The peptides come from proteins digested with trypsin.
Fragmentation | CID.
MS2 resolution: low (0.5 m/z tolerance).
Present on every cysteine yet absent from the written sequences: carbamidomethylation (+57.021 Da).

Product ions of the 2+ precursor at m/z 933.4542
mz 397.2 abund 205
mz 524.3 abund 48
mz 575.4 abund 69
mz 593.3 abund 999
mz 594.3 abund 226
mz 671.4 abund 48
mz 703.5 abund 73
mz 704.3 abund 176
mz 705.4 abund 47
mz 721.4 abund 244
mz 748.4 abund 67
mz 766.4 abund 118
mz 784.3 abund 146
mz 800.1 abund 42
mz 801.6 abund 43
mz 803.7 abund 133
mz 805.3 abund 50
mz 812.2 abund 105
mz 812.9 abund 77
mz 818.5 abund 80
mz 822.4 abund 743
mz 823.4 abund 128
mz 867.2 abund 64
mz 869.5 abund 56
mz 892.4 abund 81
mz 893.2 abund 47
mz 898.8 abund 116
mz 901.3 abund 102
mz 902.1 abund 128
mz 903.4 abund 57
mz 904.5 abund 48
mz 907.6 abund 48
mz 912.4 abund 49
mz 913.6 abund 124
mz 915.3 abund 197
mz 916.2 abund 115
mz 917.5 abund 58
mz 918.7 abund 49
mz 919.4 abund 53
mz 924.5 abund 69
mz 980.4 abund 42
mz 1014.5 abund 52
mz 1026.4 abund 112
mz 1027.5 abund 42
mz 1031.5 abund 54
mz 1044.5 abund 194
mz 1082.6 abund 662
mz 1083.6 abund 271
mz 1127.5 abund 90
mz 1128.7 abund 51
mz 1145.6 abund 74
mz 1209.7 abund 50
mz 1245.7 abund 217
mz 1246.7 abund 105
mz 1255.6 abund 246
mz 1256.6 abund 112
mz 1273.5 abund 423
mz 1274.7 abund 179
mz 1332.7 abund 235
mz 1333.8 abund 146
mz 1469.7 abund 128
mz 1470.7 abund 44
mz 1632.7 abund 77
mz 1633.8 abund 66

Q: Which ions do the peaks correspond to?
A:
* 397.2 = y3
* 575.4 = y5-H2O
* 593.3 = y5
* 594.3 = y5 M+1
* 703.5 = y6-H2O
* 704.3 = y6-NH3
* 705.4 = y6-NH3 M+1
* 721.4 = y6
* 766.4 = b7-H2O
* 784.3 = b7
* 805.3 = y7-NH3
* 822.4 = y7
* 823.4 = y7 M+1
* 903.4 = a8
* 917.5 = y8-H2O
* 924.5 = parent-H2O++
* 1026.4 = b9-H2O
* 1044.5 = b9
* 1082.6 = y9
* 1083.6 = y9 M+1
* 1127.5 = b10-H2O
* 1128.7 = b10-H2O M+1
* 1145.6 = b10
* 1245.7 = y10
* 1246.7 = y10 M+1
* 1255.6 = b11-H2O
* 1256.6 = b11-H2O M+1
* 1273.5 = b11
* 1274.7 = b11 M+1
* 1332.7 = y11
* 1333.8 = y11 M+1
* 1469.7 = b13
* 1470.7 = b13 M+1
* 1632.7 = b14
* 1633.8 = b14 M+1

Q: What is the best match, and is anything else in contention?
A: IESGM[Oxidation]SYFITQPVYSK - 0.99